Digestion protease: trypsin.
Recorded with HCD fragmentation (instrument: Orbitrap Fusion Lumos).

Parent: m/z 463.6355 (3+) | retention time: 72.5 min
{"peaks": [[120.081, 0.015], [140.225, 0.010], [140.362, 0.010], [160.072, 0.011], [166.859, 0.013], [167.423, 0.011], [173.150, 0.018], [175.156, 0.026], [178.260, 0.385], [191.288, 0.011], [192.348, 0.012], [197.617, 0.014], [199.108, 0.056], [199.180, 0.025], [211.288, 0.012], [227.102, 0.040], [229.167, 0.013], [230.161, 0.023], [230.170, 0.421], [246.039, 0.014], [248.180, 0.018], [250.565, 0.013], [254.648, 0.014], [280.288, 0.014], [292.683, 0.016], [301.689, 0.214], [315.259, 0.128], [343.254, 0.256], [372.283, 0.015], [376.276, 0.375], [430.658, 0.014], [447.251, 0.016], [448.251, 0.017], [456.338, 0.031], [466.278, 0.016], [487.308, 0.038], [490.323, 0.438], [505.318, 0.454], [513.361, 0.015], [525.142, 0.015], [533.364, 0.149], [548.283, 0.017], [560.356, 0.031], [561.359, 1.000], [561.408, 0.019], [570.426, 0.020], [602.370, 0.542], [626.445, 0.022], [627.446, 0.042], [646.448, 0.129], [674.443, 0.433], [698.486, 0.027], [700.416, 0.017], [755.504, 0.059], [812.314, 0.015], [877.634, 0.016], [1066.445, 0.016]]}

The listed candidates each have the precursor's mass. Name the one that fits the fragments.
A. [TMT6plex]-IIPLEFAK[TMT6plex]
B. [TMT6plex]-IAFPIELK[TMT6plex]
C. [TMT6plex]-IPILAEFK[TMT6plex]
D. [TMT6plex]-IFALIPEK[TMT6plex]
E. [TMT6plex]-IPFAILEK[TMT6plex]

[TMT6plex]-IFALIPEK[TMT6plex], option D. Matched b and y ions by option: 3 for A, 3 for B, 2 for C, 8 for D and 3 for E.

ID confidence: high
Fragment annotation:
m/z 120.081: imm. F
m/z 199.108: int PE-CO
m/z 227.102: int PE
m/z 230.170: tag ion
m/z 292.683: y3-H2O^2
m/z 301.689: y3^2
m/z 315.259: a1
m/z 343.254: b1
m/z 376.276: y1
m/z 487.308: y2-H2O
m/z 490.323: b2
m/z 505.318: y2
m/z 533.364: a3
m/z 561.359: b3
m/z 602.370: y3
m/z 646.448: a4
m/z 674.443: b4